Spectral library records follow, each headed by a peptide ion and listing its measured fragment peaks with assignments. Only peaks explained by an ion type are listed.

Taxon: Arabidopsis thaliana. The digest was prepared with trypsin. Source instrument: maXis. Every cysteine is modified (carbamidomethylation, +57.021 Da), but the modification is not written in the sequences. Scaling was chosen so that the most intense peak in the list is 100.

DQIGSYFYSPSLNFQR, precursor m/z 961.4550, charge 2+
244.092:32 = b(2)
303.179:15 = y(2)
397.169:16 = b(4)-NH3
483.227:17 = b(5)-H2O
564.286:16 = y(4)
646.283:14 = b(6)-H2O
839.926:15 = y(14)++
861.455:100 = y(7)
948.483:57 = y(8)
974.434:23 = b(8)
1061.455:16 = b(9)
1111.557:67 = y(9)
1258.618:72 = y(10)
1421.692:18 = y(11)
1565.731:48 = y(13)
Estimated probability: 99%